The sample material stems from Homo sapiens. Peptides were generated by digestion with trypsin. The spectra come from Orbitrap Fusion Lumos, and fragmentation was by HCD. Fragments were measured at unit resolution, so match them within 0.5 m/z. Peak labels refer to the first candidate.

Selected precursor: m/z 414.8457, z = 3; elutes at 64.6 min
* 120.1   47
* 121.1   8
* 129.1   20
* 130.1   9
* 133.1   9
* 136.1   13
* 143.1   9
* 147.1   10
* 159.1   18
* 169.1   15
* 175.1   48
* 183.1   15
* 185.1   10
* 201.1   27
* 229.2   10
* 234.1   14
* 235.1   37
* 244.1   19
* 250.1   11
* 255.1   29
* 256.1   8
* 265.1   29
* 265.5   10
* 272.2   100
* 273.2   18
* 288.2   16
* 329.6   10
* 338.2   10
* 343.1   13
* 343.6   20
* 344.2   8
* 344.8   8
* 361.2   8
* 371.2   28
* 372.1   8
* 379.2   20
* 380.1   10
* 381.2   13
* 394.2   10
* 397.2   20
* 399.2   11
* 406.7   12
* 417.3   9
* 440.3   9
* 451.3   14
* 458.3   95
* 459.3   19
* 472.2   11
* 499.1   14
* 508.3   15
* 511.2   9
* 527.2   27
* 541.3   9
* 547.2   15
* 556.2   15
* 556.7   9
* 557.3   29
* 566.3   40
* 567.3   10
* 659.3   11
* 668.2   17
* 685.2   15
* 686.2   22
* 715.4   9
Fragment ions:
* 147.1 = y1
* 566.3 = y11++
* 169.1 = b2
* 371.2 = b4
* 394.2 = b8++
* 343.6 = b7++ or y6++
* 557.3 = y5 or b6
* 686.2 = b7 or y6
* 372.1 = b4 13C
Proposed peptide: [-17.0265]-QGDSADETTAHK
Match confidence: 0.90
Lower-ranked matches: none
Modified residues: cyclisation to pyroglutamate on the N-terminus
Elemental formula: C49H75N15O23
Protein: CKLF-like MARVEL transmembrane domain-containing protein 3 (CMTM3, Q96MX0)
Position in protein: 160-171
Measured neutral mass: 1241.515 Da